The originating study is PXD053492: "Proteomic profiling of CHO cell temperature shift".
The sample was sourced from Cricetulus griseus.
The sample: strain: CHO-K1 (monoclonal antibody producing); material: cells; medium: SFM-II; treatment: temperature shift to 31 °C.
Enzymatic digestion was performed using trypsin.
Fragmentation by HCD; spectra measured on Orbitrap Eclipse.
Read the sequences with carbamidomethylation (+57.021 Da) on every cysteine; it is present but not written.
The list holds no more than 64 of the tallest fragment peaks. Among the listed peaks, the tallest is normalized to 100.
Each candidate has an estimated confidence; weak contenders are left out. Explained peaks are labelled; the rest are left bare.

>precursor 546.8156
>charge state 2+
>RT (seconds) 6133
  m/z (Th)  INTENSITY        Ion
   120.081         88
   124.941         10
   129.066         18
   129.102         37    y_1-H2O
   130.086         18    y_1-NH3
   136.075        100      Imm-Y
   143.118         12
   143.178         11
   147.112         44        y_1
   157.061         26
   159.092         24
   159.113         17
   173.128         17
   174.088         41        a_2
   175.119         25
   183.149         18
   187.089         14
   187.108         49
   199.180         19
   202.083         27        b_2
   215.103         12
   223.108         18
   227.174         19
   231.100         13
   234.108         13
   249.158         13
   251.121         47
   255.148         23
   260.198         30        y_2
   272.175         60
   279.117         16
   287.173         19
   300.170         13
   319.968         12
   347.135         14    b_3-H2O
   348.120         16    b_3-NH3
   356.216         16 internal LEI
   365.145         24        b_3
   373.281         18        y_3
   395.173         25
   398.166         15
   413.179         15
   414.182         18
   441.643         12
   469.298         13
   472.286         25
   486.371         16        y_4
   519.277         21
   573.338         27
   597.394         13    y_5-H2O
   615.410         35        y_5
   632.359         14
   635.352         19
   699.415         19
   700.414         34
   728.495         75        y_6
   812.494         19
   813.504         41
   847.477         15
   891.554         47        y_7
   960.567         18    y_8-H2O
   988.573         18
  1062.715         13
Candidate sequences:
#1 NSYLEILLK (confidence 99%)
Modified residues: none; Elemental formula: C51H85N11O15; Theoretical neutral mass: 1091.6227 Da; Mass error: -5.5 ppm; Backbone bonds with an ion: 7 of 8